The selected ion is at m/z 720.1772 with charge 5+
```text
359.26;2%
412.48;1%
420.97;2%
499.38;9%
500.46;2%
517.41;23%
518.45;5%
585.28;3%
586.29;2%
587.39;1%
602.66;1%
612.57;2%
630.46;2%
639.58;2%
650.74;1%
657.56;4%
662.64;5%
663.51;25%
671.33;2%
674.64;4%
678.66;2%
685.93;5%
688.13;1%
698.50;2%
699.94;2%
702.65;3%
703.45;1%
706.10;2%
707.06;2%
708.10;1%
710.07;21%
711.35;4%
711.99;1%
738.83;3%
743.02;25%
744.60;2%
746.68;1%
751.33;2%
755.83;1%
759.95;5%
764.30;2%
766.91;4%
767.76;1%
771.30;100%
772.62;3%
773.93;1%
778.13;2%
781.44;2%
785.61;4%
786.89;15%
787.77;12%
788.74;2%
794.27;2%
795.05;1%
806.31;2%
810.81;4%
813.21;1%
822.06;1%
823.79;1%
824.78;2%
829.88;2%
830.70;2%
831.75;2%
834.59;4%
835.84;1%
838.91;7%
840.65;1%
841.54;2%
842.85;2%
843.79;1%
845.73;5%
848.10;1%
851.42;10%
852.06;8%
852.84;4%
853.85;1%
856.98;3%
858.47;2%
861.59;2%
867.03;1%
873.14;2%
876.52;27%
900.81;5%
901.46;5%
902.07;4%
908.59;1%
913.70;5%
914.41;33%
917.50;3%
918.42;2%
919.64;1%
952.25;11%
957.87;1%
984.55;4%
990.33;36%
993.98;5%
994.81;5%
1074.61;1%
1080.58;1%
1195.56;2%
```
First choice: IKADKDNHVLHVTDTGIGMTHNDLINNLGTIAR (confidence 0.90)
Elemental formula: C153H254N48O50S
Intensity explained: 25%
Bond coverage: 6 of 32
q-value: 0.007
Precursor neutral mass: 3595.850 Da
Order not shown by the fragments: I1-D6, N7-V12, T13-L24, I25-N26, G29-R33
Peak identities:
m/z 990.33: b_27^3
m/z 876.52: b_24^3
m/z 743.02: y_21^3
m/z 517.41: y_5
m/z 952.25: b_26^3
m/z 499.38: y_5-H2O
m/z 518.45: y_5 isotope
m/z 630.46: y_6
m/z 671.33: b_6
m/z 500.46: y_5-H2O isotope

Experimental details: Taxon: Magallana gigas. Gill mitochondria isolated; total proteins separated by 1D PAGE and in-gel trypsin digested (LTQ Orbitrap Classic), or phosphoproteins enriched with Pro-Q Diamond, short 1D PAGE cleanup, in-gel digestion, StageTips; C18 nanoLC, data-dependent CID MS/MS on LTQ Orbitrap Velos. Experimental condition: material: gill mitochondria. Enzyme: trypsin. Fragmentation by CID. The fragment scans are low resolution (about ±0.5 m/z).